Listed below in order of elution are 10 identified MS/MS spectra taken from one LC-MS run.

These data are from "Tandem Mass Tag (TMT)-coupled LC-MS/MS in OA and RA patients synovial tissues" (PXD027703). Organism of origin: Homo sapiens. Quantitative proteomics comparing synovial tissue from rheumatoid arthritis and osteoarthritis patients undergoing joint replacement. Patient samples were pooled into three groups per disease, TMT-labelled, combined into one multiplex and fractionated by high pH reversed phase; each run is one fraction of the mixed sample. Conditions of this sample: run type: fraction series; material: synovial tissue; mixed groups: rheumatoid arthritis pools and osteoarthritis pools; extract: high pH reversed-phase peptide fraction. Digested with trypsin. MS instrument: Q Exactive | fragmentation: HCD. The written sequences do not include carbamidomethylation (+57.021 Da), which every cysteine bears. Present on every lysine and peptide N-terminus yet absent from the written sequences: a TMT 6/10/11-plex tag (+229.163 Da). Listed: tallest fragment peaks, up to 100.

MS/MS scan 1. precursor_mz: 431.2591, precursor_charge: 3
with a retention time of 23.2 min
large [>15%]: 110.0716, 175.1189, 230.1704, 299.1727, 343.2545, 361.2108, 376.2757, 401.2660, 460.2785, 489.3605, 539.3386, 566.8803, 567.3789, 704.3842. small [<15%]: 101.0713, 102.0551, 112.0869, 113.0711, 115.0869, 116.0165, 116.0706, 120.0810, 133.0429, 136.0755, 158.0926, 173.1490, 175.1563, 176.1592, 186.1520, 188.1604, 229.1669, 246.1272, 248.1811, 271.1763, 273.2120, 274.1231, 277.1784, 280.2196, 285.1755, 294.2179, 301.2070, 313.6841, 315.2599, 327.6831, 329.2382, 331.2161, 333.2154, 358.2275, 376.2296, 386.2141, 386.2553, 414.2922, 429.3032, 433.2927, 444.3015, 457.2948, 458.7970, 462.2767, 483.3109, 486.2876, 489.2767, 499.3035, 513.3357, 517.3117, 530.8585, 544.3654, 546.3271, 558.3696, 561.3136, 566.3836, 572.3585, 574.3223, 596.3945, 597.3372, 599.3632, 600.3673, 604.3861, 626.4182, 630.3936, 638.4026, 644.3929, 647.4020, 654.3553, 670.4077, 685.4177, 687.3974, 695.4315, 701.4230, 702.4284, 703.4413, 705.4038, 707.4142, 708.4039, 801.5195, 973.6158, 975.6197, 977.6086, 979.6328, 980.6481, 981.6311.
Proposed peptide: MVHGVYK (high, 99%)
Modified residues: only the fixed ones
Elemental formula: C54[13C]8H100N12[15N]2O13S
Precursor mass error: +2.4 ppm
Explained intensity: 45%
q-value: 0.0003
Protein's organism: Homo sapiens
What each peak is: 110.0716 immonium H, 136.0755 immonium Y, 230.1704 tag ion, 299.1727 b3^2, 327.6831 b4^2, 333.2154 a1, 361.2108 b1, 376.2757 y1, 460.2785 b2, 539.3386 y2, 597.3372 b3, 638.4026 y3, 654.3553 b4, 695.4315 y4

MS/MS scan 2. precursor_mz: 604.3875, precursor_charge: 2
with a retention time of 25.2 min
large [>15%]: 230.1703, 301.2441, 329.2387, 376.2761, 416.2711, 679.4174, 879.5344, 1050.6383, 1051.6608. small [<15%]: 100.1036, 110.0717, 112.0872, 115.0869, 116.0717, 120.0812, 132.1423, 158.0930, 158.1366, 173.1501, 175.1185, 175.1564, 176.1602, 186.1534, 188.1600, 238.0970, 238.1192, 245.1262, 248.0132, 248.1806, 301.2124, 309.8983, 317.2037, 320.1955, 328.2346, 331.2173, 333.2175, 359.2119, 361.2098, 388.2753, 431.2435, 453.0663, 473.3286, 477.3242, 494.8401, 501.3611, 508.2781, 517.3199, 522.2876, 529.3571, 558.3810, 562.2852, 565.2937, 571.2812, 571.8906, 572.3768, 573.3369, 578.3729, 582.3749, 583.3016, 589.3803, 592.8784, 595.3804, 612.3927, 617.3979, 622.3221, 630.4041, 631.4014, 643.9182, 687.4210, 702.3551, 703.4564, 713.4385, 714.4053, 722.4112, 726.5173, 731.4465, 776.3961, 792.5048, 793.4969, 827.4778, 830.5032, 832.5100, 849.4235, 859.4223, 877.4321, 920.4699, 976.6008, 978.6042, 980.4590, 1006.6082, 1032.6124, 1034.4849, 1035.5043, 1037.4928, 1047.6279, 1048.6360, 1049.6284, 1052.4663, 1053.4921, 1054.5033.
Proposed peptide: VSITTTK (high, 99%)
Modified residues: only the fixed ones
Elemental formula: C48[13C]8H100N10[15N]2O16
Precursor mass error: +1.3 ppm
Explained intensity: 45%
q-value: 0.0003
Protein's organism: Homo sapiens
What each peak is: 230.1703 tag ion, 301.2441 a1, 329.2387 b1, 376.2761 y1, 388.2753 a2, 416.2711 b2, 477.3242 y2, 501.3611 a3, 529.3571 b3, 578.3729 y3, 595.3804 parent-H2O^2, 612.3927 b4-H2O, 630.4041 b4, 679.4174 y4, 703.4564 a5, 713.4385 b5-H2O, 731.4465 b5, 792.5048 y5, 879.5344 y6

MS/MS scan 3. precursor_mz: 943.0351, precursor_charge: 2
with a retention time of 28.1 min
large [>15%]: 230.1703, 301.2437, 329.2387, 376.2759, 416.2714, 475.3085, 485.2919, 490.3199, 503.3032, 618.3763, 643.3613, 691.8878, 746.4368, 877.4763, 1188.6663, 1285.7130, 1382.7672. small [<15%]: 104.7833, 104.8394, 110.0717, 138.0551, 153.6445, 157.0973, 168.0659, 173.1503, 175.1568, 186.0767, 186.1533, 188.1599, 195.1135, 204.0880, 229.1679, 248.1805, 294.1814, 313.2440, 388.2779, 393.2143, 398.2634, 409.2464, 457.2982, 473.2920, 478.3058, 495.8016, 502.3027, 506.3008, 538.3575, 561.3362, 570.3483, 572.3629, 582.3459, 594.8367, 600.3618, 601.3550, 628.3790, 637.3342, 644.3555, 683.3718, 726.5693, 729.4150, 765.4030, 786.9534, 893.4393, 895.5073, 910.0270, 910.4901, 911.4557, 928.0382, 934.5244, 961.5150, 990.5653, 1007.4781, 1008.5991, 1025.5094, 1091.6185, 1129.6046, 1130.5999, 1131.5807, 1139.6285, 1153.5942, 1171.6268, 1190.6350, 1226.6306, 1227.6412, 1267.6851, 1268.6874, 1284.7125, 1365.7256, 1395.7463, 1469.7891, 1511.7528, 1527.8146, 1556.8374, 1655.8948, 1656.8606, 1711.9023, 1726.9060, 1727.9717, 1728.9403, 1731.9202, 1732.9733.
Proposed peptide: VSSPPPTIMQQNK (high, 99%)
Modified residues: only the fixed ones
Elemental formula: C77[13C]8H143N19[15N]2O24S
Precursor mass error: +0.6 ppm
Explained intensity: 82%
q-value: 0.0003
Protein's organism: Homo sapiens
What each peak is: 195.1135 int PP, 230.1703 tag ion, 301.2437 a1, 329.2387 b1, 376.2759 y1, 388.2779 a2, 393.2143 int PPPT, 398.2634 b2-H2O, 409.2464 int PPTI, 416.2714 b2, 473.2920 y2-NH3, 475.3085 a3, 485.2919 b3-H2O, 490.3199 y2, 503.3032 b3, 506.3008 int PPPTI, 572.3629 a4, 582.3459 b4-H2O, 594.8367 y8^2, 600.3618 b4, 601.3550 y3-NH3, 618.3763 y3, 637.3342 int PPPTIM, 643.3613 y9^2, 683.3718 y10-NH3^2, 691.8878 y10^2, 729.4150 y4-NH3, 746.4368 y4, 877.4763 y5, 895.5073 b7, 934.5244 parent-NH3^2, 990.5653 y6, 1008.5991 b8, 1091.6185 y7, 1139.6285 b9, 1171.6268 y8-NH3, 1188.6663 y8, 1267.6851 b10, 1268.6874 y9-NH3, 1285.7130 y9, 1365.7256 y10-NH3, 1382.7672 y10, 1395.7463 b11, 1469.7891 y11, 1556.8374 y12

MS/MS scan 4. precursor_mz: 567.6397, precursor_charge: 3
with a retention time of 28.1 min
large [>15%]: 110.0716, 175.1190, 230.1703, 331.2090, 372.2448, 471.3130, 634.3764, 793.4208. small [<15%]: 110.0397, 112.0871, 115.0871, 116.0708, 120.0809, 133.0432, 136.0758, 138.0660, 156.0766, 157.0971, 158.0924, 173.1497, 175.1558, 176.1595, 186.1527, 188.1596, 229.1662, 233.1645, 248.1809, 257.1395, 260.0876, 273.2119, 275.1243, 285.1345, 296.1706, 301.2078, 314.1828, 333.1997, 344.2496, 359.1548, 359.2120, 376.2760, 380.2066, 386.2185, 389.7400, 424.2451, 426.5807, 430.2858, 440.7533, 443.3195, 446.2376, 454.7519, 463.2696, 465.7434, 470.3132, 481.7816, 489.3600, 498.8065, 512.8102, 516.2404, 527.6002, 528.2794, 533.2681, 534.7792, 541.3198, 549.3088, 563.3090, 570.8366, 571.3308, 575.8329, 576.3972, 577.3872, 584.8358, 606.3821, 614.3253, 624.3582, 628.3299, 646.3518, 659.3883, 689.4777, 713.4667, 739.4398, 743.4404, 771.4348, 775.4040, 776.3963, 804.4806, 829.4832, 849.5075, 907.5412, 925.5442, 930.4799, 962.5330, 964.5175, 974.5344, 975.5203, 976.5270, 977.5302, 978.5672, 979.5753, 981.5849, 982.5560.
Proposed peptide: AAVYHHFISDGVR (high, 99%)
Modified residues: only the fixed ones
Elemental formula: C75[13C]4H118N21[15N]O20
Precursor mass error: -1.4 ppm
Explained intensity: 71%
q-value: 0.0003
Protein's organism: Homo sapiens
What each peak is: 110.0716 immonium H, 112.0871 immonium R-NH3, 120.0809 immonium F, 136.0758 immonium Y, 157.0971 int GV, 158.0924 y1-NH3, 175.1190 y1, 230.1703 tag ion, 257.1395 int HF-CO, 260.0876 int SDG, 273.2119 a1, 275.1243 int HH, 285.1345 int HF, 301.2078 b1, 314.1828 y3-NH3, 331.2090 y3, 344.2496 a2, 359.1548 int SDGV, 372.2448 b2, 386.2185 b5^2, 443.3195 a3, 446.2376 y4, 454.7519 b6^2, 465.7434 y8^2, 471.3130 b3, 516.2404 y5-NH3, 528.2794 b7^2, 533.2681 y5, 606.3821 a4, 634.3764 b4, 646.3518 y6, 743.4404 a5, 771.4348 b5, 775.4040 y7-H2O, 776.3963 y7-NH3, 793.4208 y7, 930.4799 y8

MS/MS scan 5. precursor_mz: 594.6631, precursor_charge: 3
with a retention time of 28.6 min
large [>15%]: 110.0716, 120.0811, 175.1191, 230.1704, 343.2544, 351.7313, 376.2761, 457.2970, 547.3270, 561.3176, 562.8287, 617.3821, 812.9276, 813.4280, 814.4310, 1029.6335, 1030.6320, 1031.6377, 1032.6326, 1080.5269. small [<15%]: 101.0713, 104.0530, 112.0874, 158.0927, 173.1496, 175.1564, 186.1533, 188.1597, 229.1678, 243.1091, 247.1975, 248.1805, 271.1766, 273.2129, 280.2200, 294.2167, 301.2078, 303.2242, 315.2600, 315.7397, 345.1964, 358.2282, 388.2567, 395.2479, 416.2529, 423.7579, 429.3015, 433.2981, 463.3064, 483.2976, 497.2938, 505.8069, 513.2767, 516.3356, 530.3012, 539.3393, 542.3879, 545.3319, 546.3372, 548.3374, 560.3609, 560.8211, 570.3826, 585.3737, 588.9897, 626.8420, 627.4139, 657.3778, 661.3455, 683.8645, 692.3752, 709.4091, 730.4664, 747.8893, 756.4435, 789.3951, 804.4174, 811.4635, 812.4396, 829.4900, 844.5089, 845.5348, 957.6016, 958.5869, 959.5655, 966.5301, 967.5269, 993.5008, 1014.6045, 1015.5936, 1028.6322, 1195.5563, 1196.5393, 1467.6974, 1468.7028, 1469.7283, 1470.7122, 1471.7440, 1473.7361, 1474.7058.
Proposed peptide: KDSGFQMNQLR (high, 99%)
Modified residues: only the fixed ones
Elemental formula: C71[13C]8H130N20[15N]2O22S
Precursor mass error: +0.8 ppm
Explained intensity: 33%
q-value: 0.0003
Protein's organism: Homo sapiens
What each peak is: 101.0713 immonium Q, 104.0530 immonium M, 112.0874 immonium R-NH3, 120.0811 immonium F, 158.0927 y1-NH3, 175.1191 y1, 230.1704 tag ion, 271.1766 y2-NH3, 294.2167 b1^2, 351.7313 b2^2, 395.2479 b3^2, 423.7579 b4^2, 497.2938 b5^2, 513.2767 y4-NH3, 530.3012 y4, 561.3176 b6^2, 588.9897 parent-NH3^3, 626.8420 b7^2, 661.3455 y5, 683.8645 b8^2, 747.8893 b9^2, 789.3951 y6, 829.4900 b4-NH3, 993.5008 y8, 1080.5269 y9, 1195.5563 y10
Likely also present: LNIGPSK (2+), giving 376.2761 y1, 457.2970 b2, 463.3064 y2, 560.3609 y3, 570.3826 b3, 617.3821 y4, 730.4664 y5, 844.5089 y6

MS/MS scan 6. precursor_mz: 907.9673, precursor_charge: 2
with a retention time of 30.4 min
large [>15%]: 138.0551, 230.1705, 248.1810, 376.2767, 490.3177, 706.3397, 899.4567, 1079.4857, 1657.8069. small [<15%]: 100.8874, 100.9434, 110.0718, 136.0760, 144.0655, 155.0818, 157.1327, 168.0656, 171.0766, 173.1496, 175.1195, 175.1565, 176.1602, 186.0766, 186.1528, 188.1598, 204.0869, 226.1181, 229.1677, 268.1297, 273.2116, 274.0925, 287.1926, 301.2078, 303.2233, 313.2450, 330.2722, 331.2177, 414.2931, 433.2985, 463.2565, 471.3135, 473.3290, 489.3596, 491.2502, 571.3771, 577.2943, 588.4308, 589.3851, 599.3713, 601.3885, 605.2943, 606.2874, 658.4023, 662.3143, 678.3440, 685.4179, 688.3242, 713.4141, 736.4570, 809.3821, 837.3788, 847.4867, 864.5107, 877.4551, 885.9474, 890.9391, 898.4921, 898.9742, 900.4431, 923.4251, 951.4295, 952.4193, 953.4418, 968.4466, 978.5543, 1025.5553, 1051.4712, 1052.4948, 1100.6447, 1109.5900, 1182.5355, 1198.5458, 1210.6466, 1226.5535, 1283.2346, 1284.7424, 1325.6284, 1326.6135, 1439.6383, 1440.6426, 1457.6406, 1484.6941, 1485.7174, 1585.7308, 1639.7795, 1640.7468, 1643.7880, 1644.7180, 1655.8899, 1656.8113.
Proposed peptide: TCNTMNQFVNK (high, 99%)
Modified residues: only the fixed ones
Elemental formula: C71[13C]8H129N19[15N]2O23S2
Precursor mass error: -1.1 ppm
Explained intensity: 53%
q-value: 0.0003
Protein's organism: Homo sapiens
What each peak is: 230.1705 tag ion, 303.2233 a1, 331.2177 b1, 376.2767 y1, 463.2565 a2, 490.3177 y2, 491.2502 b2, 571.3771 y3-H2O, 577.2943 a3, 589.3851 y3, 605.2943 b3, 678.3440 a4, 688.3242 b4-H2O, 706.3397 b4, 736.4570 y4, 809.3821 a5, 837.3788 b5, 847.4867 y5-NH3, 864.5107 y5, 898.9742 parent-H2O^2, 899.4567 parent-NH3^2, 923.4251 a6, 951.4295 b6, 978.5543 y6, 1079.4857 b7, 1109.5900 y7, 1210.6466 y8, 1226.5535 b8, 1325.6284 b9, 1439.6383 b10, 1440.6426 b10 M+1, 1484.6941 y10

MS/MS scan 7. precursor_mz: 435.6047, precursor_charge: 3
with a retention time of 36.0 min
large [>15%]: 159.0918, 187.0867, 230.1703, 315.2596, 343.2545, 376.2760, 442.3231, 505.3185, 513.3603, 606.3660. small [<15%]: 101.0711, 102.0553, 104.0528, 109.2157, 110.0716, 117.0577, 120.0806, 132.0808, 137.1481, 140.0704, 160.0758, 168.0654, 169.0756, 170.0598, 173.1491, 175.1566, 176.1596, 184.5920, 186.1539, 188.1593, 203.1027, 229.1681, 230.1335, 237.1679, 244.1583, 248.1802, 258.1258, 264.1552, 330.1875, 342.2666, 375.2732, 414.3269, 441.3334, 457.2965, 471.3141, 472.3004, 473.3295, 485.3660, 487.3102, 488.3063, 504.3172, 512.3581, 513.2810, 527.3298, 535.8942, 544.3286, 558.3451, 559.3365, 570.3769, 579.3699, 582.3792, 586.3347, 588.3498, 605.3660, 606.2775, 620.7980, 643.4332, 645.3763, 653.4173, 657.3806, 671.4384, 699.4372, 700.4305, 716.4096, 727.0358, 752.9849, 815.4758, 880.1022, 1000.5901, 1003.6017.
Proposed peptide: IVAWTEK (fairly high, 95%)
Modified residues: only the fixed ones
Elemental formula: C56[13C]8H103N11[15N]2O15
Precursor mass error: +1.3 ppm
Explained intensity: 76%
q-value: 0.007
Protein's organism: Homo sapiens
What each peak is: 102.0553 immonium E, 159.0918 immonium W, 230.1703 tag ion, 244.1583 y2-H2O^2, 258.1258 int AW, 315.2596 a1, 343.2545 b1, 376.2760 y1, 414.3269 a2, 442.3231 b2, 485.3660 a3, 487.3102 y2-H2O, 505.3185 y2, 513.3603 b3, 588.3498 y3-H2O, 606.3660 y3, 699.4372 b4

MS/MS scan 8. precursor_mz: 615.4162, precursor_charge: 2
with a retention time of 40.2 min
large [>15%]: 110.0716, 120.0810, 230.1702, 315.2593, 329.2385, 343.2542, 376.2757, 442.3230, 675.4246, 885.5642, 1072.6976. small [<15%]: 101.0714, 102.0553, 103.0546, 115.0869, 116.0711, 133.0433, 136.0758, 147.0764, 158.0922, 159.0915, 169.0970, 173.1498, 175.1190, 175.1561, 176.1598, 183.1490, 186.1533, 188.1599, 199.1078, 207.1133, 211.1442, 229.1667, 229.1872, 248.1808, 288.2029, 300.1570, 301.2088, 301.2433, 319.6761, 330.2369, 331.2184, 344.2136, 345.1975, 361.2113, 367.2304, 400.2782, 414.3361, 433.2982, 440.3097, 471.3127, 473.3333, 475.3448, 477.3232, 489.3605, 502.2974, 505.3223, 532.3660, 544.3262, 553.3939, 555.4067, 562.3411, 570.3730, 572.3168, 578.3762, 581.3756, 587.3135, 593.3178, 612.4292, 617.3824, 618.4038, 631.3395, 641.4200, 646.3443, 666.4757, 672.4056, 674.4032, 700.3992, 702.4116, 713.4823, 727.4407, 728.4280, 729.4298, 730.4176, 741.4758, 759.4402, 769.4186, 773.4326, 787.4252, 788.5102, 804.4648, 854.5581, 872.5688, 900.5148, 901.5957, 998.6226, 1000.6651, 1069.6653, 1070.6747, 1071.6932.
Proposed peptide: VLLGELK (high, 99%)
Modified residues: only the fixed ones
Elemental formula: C52[13C]8H106N10[15N]2O14
Precursor mass error: +1.5 ppm
Explained intensity: 44%
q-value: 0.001
Protein's organism: Homo sapiens
What each peak is: 102.0553 immonium E, 230.1702 tag ion, 300.1570 int LGE, 301.2433 a1, 329.2385 b1, 376.2757 y1, 442.3230 b2, 489.3605 y2, 555.4067 b3, 612.4292 b4, 618.4038 y3, 675.4246 y4, 741.4758 b5, 788.5102 y5, 854.5581 b6, 901.5957 y6

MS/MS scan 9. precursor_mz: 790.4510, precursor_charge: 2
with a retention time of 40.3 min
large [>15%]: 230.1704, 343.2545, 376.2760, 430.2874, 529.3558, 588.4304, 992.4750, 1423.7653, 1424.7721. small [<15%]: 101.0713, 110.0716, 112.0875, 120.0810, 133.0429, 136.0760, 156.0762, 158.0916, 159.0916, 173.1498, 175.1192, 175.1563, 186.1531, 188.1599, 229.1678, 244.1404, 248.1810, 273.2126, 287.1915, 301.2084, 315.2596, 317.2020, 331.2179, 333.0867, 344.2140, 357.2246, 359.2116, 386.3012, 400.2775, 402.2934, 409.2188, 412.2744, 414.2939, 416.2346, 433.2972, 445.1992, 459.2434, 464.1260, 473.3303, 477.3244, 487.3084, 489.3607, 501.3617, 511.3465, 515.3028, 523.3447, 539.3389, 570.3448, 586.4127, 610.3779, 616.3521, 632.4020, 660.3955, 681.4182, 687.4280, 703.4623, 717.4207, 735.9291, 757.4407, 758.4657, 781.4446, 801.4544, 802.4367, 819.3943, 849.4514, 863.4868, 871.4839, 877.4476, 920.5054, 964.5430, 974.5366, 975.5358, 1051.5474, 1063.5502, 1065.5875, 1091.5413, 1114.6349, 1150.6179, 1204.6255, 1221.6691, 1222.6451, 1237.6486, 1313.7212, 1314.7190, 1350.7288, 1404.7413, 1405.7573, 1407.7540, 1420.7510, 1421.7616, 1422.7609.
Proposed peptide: LSVMGCDVLK (high, 99%)
Modified residues: only the fixed ones
Elemental formula: C63[13C]8H124N14[15N]2O19S2
Precursor mass error: -0.3 ppm
Explained intensity: 53%
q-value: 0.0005
Protein's organism: Homo sapiens
What each peak is: 133.0429 immonium C(cam), 230.1704 tag ion, 315.2596 a1, 333.0867 int GCD, 343.2545 b1, 376.2760 y1, 402.2934 a2, 412.2744 b2-H2O, 430.2874 b2, 464.1260 int MGCD, 489.3607 y2, 501.3617 a3, 511.3465 b3-H2O, 529.3558 b3, 588.4304 y3, 632.4020 a4, 660.3955 b4, 703.4623 y4, 717.4207 b5, 781.4446 parent-H2O^2, 849.4514 a6, 863.4868 y5, 877.4476 b6, 920.5054 y6, 992.4750 b7, 1051.5474 y7, 1063.5502 a8, 1091.5413 b8, 1150.6179 y8, 1204.6255 b9, 1237.6486 y9

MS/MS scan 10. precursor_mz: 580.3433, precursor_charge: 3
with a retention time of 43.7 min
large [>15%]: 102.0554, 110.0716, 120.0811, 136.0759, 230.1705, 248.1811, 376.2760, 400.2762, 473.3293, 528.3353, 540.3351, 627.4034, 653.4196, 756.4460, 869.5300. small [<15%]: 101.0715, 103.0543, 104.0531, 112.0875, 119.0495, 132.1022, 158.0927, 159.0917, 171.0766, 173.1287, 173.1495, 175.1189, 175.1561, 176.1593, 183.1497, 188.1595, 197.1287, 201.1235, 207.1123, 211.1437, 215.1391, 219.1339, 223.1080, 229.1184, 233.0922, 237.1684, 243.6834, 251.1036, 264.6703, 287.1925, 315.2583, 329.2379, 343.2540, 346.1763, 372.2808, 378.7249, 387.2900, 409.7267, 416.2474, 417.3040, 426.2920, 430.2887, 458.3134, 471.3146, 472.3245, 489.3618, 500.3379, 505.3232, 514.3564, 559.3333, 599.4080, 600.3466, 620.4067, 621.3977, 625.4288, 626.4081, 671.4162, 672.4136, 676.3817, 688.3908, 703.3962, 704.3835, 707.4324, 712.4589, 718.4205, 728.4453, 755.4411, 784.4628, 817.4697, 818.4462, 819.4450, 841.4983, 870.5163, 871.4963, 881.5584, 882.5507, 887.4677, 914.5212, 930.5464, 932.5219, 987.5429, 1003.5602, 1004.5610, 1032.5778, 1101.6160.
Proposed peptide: GIQVEIYSFPK (high, 99%)
Modified residues: only the fixed ones
Elemental formula: C77[13C]8H133N15[15N]2O21
Precursor mass error: +0.6 ppm
Explained intensity: 60%
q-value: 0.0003
Protein's organism: Homo sapiens
What each peak is: 101.0715 immonium Q, 102.0554 immonium E, 120.0811 immonium F, 136.0759 immonium Y, 201.1235 int VE-CO, 223.1080 int YS-CO, 229.1184 int VE, 230.1705 tag ion, 233.0922 int YS-H2O, 237.1684 y2^2, 251.1036 int YS, 287.1925 b1, 372.2808 a2, 376.2760 y1, 400.2762 b2, 473.3293 y2, 500.3379 a3, 528.3353 b3, 599.4080 a4, 627.4034 b4, 707.4324 y4, 756.4460 b5, 869.5300 b6, 1101.6160 b8-H2O